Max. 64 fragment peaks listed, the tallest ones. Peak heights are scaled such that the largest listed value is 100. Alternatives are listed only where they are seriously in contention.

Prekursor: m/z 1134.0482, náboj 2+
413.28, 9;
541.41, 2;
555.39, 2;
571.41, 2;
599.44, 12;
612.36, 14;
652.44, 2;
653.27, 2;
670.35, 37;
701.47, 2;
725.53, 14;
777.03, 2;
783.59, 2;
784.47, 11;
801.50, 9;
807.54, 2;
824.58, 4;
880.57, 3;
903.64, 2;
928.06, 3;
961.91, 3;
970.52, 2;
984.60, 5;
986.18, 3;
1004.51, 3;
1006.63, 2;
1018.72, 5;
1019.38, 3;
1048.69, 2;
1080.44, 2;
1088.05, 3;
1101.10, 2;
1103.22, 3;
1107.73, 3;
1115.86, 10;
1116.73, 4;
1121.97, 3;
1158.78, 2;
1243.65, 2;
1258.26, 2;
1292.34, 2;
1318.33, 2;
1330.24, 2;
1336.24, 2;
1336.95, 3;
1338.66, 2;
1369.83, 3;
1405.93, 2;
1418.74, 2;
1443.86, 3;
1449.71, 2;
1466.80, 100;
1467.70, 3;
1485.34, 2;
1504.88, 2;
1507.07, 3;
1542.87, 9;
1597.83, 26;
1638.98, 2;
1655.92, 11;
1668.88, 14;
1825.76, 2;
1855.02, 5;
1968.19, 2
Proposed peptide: [+57.0215]-LELWAMPTEDEAVISTYNK (80%); else LE[+57.0215]LWAMPTEDEAVISTYNK (5%); else another sequence or form (15%)
From protein: Protein/nucleic acid deglycase HchA (hchA, A6QEK3)
Location: 108-126
Organism: Staphylococcus aureus
Neutral mass: 2266.082 Da
Fragment matches, taking the likeliest candidate: 413.28 b3 | 599.44 b4 | 612.36 y5 | 652.44 b5-H2O | 670.35 b5 | 725.53 y6 | 783.59 b6-H2O | 784.47 b6-NH3 | 801.50 b6 | 807.54 y7-NH3 | 824.58 y7 | 880.57 b7-H2O | 928.06 y16(2+) | 984.60 y17(2+) | 1006.63 y9-H2O | 1243.65 b10 | 1369.83 y12 | 1443.86 b12 | 1466.80 y13 | 1467.70 y13 M+1 | 1542.87 b13 | 1597.83 y14 | 1655.92 b14 | 1668.88 y15 | 1855.02 y16

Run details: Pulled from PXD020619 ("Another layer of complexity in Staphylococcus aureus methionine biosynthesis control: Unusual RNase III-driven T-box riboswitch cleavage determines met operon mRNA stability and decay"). The sample under study is from Staphylococcus aureus subsp. aureus str. Newman. Experimental condition: strain: Newman; material: cells; medium: chemically defined medium without methionine; treatment: methionine addition after methionine deprivation; dose: 10 mM methionine. The digestion used trypsin. Fragment m/z values are accurate only to about 0.5.